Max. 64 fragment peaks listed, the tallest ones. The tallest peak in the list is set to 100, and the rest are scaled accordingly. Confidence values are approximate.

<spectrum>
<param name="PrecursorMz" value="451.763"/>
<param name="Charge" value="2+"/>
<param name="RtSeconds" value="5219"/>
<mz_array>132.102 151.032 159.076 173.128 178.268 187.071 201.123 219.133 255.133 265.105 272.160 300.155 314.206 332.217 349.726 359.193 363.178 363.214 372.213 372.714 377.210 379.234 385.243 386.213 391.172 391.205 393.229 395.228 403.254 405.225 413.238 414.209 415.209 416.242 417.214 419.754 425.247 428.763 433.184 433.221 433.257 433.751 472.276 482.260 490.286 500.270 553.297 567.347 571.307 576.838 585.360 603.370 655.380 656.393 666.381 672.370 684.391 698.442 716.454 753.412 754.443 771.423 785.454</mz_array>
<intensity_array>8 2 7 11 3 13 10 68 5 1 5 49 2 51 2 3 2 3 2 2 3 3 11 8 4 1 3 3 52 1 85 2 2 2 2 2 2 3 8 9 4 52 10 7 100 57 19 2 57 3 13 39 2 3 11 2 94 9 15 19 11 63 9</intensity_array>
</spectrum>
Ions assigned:
- 132.102: y1
- 219.133: y2
- 332.217: y3
- 403.254: y4
- 490.286: y5
- 603.370: y6
- 716.454: y7
- 187.071: b2
- 300.155: b3
- 413.238: b4
- 500.270: b5
- 571.307: b6
- 684.391: b7
- 771.423: b8
- 201.123: y2-H2O
- 314.206: y3-H2O
- 385.243: y4-H2O
- 472.276: y5-H2O
- 585.360: y6-H2O
- 698.442: y7-H2O
- 395.228: b4-H2O
- 482.260: b5-H2O
- 553.297: b6-H2O
- 666.381: b7-H2O
- 753.412: b8-H2O
- 159.076: a2
- 272.160: a3
- 656.393: a7
- 359.193: internal-SALS
Likeliest peptide: DALLSALSI (near certain)
Mods: none | Calculated mass: 901.5120 Da | Explained intensity: 84% | Backbone bonds with an ion: 7 of 8 | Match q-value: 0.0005 | Protein match: Spectrin beta chain, non-erythrocytic 1 (SPTBN1, Q01082)

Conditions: Taxonomy: Homo sapiens. Sample details: extract: HLA ligand immunoaffinity purification; method: Orbitrap Fusion Lumos DDA. These are peptides measured without any protease digest. Fragment ions were generated by CID.